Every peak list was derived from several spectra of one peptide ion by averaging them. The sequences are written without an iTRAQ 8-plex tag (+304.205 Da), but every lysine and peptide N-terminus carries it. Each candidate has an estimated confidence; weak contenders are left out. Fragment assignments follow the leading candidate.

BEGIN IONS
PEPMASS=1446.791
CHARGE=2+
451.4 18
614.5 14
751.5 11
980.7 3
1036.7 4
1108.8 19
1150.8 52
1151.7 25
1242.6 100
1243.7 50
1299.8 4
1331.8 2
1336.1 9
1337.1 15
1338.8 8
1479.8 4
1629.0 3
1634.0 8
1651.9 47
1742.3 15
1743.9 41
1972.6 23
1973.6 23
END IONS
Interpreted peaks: 451.4 (y1), 1036.7 (y6), 1150.8 (y7), 1479.8 (y10), 980.7 (b6), 1242.6 (b8), 1299.8 (b9), 1108.8 (b17(2+)), 1634.0 (y12-17), 614.5 (b3-18), 751.5 (b4-18), 1151.7 (y7 13C), 1243.7 (b8 13C)
Likeliest peptide: IITHPNFN(deam)GNTLDNDIMLIK 75% / IITHPNFNGNTLDN(deam)DIMLIK 5%
The site of the modification is ambiguous.

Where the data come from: Source species: Arabidopsis thaliana. Precursors were fragmented using CID. Expect fragment mass errors of up to 0.5 m/z.